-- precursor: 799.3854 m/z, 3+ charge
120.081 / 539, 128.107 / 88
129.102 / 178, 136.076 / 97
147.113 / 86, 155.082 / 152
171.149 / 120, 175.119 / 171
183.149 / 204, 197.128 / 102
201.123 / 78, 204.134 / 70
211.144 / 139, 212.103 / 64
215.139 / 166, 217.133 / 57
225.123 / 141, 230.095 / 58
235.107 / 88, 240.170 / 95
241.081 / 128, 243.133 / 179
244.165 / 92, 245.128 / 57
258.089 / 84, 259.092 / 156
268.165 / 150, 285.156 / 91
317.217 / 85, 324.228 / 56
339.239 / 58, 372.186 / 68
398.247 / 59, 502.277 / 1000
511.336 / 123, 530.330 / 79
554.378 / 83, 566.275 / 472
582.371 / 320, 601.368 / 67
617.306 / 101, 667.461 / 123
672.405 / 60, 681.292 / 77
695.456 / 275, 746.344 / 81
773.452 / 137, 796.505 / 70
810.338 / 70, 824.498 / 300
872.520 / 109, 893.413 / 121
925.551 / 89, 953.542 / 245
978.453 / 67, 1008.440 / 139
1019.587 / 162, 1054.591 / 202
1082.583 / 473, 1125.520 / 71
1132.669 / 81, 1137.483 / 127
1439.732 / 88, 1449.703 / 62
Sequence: RAGLLALEEEIEDFEDPFM(+15.99)R
Confidence: 99%
Molecular formula: C105H162N26O36S
Calculated monoisotopic mass: 2395.1366 Da
Error: -0.9 ppm
Matched intensity: 56%
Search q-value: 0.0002
Species: Treponema denticola
Observed mass: 2395.134 Da
Order taken from the database: R1-L4, I11-D13, E15-D16, P17-M19
Ion assignments: 175.119 y1; 566.275 y4; 810.338 y6; 398.247 b4; 511.336 b5; 582.371 b6; 695.456 b7; 824.498 b8; 953.542 b9; 1082.583 b10; 1439.732 b13; 502.277 y4-CH4SO; 617.306 y5-CH4SO; 746.344 y6-CH4SO; 893.413 y7-CH4SO; 1008.440 y8-CH4SO; 1137.483 y9-CH4SO; 554.378 a6; 667.461 a7; 796.505 a8; 925.551 a9; 1054.591 a10; 120.081 imm(F)

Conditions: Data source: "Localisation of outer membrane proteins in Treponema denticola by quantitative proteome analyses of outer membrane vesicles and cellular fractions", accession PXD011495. Taxon: Treponema denticola ATCC 35405. Sample conditions: strain: ATCC 35405. The digest was prepared with trypsin. The data come from Q Exactive.